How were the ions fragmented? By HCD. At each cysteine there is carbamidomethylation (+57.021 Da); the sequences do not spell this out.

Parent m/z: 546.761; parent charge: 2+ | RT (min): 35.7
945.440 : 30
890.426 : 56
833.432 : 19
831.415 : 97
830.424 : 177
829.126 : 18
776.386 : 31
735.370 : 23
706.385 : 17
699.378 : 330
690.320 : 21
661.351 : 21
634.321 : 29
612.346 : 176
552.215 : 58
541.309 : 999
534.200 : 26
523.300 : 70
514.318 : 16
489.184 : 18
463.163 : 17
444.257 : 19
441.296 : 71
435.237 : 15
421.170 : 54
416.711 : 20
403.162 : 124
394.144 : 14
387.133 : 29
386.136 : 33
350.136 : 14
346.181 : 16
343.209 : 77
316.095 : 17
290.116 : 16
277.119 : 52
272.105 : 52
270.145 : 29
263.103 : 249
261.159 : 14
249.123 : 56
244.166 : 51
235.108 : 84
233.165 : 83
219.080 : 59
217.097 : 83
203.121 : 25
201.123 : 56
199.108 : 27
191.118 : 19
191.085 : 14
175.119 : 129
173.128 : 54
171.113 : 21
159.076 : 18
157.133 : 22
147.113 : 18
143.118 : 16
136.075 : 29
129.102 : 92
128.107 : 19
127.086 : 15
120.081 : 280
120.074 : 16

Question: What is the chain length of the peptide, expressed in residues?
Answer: 10 residues in total.

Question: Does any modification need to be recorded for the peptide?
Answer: No, none.

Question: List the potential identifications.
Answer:
1. FDMSAPTPAR: confident

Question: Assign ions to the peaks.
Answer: 175.119 (y1), 343.209 (y3), 444.257 (y4), 541.309 (y5), 612.346 (y6), 699.378 (y7), 830.424 (y8), 945.440 (y9), 263.103 (b2), 394.144 (b3), 552.215 (b5), 523.300 (y5-H2O), 463.163 (b4-H2O), 534.200 (b5-H2O), 235.108 (a2), 159.076 (int(SA)), 171.113 (int(PT-CO)), 191.085 (int(MS-CO)), 199.108 (int(PT)), 219.080 (int(MS)), 270.145 (int(APT)), 272.105 (int(MSA-H2O)), 290.116 (int(MSA)), 120.081 (imm F)

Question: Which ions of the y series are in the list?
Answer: y1, y3, y4, y5, y6, y7, y8 and y9.